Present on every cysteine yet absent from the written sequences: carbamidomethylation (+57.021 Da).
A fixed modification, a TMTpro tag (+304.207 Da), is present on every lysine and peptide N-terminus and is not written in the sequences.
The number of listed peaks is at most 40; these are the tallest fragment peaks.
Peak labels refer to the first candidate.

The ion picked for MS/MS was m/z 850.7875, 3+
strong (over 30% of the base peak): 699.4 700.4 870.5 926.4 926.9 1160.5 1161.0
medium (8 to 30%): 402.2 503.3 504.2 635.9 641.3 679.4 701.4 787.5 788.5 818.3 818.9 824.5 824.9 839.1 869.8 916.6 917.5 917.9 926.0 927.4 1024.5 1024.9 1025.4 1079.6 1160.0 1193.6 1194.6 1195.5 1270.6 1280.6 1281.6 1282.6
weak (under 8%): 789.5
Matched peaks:
402.2	y4
503.3	y5
699.4	y7
679.4	y14^2+
818.3	y16^2+
788.5	b5
916.6	b6
1079.6	b7
1194.6	b8
1281.6	b9
641.3	b9^2+
869.8	b14^2+
926.9	b15^2+
1024.9	b17^2+
1160.5	b20^2+
504.2	y5 isotope
789.5	b5 isotope
917.5	b6 isotope
1195.5	b8 isotope
1282.6	b9 isotope
Peptide: VIN(deam)GVQYDSPTSDGLPVTGIGR
Certainty: favoured
Neutral mass: 2549.341 Da

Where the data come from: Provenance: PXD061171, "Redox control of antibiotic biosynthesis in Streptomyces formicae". Species of origin: Streptomyces formicae. Sample conditions: material: whole-cell biomass; medium: SFM agar; time: 5 days growth. Peptides were produced with trypsin as the protease. Measured on Orbitrap Eclipse (CID). MS2 resolution: low (0.5 m/z tolerance).